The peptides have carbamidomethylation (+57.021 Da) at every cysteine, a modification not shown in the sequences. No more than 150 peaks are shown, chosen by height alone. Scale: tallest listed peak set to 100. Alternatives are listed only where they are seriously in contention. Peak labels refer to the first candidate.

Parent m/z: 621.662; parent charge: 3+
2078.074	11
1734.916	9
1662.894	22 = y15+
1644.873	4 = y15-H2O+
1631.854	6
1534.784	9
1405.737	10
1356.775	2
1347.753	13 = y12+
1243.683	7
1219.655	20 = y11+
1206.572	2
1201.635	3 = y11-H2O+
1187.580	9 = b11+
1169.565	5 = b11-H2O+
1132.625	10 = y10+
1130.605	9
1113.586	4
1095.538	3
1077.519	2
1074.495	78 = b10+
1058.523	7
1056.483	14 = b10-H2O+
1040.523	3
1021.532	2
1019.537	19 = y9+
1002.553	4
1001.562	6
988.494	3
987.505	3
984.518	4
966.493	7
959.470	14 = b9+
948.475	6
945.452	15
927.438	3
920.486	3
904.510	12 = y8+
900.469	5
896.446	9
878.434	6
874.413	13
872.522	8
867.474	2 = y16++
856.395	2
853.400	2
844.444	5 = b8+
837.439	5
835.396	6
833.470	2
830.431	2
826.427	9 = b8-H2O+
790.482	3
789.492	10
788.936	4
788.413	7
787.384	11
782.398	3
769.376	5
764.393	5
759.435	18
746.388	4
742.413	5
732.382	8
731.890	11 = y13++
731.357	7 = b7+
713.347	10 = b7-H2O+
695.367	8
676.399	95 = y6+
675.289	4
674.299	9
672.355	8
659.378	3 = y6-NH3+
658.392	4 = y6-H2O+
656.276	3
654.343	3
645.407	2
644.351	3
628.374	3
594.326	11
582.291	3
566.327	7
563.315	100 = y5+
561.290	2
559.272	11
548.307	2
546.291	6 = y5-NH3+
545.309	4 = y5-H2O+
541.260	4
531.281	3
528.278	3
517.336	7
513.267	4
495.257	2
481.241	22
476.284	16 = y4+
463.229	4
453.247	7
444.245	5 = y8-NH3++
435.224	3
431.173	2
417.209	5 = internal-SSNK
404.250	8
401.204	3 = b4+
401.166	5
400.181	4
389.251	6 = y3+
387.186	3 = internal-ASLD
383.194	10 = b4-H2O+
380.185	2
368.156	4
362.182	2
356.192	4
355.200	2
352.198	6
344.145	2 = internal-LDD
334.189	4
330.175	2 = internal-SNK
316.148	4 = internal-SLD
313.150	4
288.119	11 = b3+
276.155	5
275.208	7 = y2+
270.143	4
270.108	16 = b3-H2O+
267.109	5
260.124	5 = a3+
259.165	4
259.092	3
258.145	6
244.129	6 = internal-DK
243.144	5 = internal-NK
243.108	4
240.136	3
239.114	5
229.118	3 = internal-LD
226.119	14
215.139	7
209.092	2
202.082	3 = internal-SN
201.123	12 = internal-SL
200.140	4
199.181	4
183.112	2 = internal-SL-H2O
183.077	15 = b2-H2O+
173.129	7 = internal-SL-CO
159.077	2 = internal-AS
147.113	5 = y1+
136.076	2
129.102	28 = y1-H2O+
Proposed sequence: [Acetyl]-SASLDKSLDDIISSNKK (0.99)
Modifications: acetylation on the N-terminus
Molecular formula: C78H135N21O31
Calculated monoisotopic mass: 1861.9633 Da
Matched intensity: 55%
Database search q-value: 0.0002
Protein match: RNA-binding protein (CAALFM_C304590WA, A0A1D8PK11)
Position in protein: 2-18
Order taken from the database: none
Probably mixed in: LTHEITSNIEEDHTKLIEEINQIKEK, 5+, precursor 621.73. Ions: b2+ 215.14, y2+ 276.16, b3+ 352.20, y3+ 404.25, b4+ 481.24, y4+ 517.34, b5+ 594.33, y6+ 759.44, y7+ 872.52, b8+ 896.45, y8+ 1001.56, y9+ 1130.61, y10+ 1243.68, y11+ 1356.78

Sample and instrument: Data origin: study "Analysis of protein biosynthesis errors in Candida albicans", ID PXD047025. The sample analysed here came from Candida albicans. Glass-bead lysis, then 12% SDS-PAGE with 8 gel fractions per lane and in-gel tryptic digestion. C18 nanoLC with a 92 min gradient on a Q Exactive, DDA top-10 HCD. Reinjections used exclusion lists of the most abundant peptides. Cleaved with trypsin. Run on Q Exactive.